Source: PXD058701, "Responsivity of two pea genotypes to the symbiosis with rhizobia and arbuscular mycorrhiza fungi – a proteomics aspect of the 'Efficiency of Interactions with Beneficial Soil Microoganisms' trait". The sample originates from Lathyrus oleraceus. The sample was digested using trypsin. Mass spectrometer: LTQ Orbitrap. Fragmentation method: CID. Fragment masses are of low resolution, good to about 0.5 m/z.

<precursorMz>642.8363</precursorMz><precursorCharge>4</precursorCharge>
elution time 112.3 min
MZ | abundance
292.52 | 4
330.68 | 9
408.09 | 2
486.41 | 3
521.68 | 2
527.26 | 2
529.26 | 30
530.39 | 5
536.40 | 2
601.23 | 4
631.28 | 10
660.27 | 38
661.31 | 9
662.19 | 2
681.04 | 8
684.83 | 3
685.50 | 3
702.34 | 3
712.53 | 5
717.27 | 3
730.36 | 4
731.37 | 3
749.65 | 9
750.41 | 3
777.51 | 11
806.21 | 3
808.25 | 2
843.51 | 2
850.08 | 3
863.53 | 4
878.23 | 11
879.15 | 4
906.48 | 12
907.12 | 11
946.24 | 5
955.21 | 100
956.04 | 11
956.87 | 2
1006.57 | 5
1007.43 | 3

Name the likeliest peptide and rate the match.
RGPSMMPGGSIEAYKYIEDILLK [confident]

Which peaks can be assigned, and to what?
486.41 is y4+ | 730.36 is y6+ | 843.51 is y7+ | 1006.57 is y8+ | 684.83 is y11++ | 749.65 is y12++ | 806.21 is y13++ | 878.23 is y15++ | 906.48 is y16++ | 955.21 is y17++ | 681.04 is y18+++ | 529.26 is b5+ | 660.27 is b6+ | 330.68 is b6++ | 536.40 is b11++ | 863.53 is b16++ | 527.26 is b11-H2O++ | 631.28 is y17-H2O+++ or y17-NH3+++ | 530.39 is b5+ iso1 | 661.31 is b6+ iso1 | 1007.43 is y8+ iso1